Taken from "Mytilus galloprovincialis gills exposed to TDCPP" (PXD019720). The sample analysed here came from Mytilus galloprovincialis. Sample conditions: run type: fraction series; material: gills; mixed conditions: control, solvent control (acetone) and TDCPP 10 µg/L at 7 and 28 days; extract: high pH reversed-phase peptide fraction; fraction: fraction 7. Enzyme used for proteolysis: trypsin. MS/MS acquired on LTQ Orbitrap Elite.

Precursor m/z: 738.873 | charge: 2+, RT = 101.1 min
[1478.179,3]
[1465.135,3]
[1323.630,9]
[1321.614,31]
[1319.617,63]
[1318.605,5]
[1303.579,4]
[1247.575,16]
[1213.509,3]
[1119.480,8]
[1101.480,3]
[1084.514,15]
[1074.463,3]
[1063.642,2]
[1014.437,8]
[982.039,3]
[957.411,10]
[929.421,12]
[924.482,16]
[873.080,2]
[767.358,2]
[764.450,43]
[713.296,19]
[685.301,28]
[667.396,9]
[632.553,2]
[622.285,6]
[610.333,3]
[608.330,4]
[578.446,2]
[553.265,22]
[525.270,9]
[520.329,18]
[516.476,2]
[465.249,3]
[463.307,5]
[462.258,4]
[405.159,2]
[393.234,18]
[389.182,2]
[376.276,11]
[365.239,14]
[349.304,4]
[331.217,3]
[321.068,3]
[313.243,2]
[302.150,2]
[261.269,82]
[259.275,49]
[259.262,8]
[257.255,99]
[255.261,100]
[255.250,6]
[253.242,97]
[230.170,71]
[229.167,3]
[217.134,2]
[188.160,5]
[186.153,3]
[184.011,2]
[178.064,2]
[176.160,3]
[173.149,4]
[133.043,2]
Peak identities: whole tag 230.170 | y5 764.450 | a3 685.301 | b2 553.265 | b3 713.296 | y3 520.329 | b1 393.234 | y6 924.482 | y7 1084.514 | a1 365.239 | a5 929.421 | y1 376.276 | b5 957.411 | a2 525.270 | y4 667.396 | b6 1014.437 | y2 463.307 | internal PFGS 389.182 | internal PFG 302.150 | Imm-C(cam) 133.043 | internal C(cam)PF 405.159
Potential peptides: {"(tmt)-YC(cam)C(cam)PFGSK(tmt)": "99%"}
Bonds covered: 7 of 7
Neutral mass: 1475.731 Da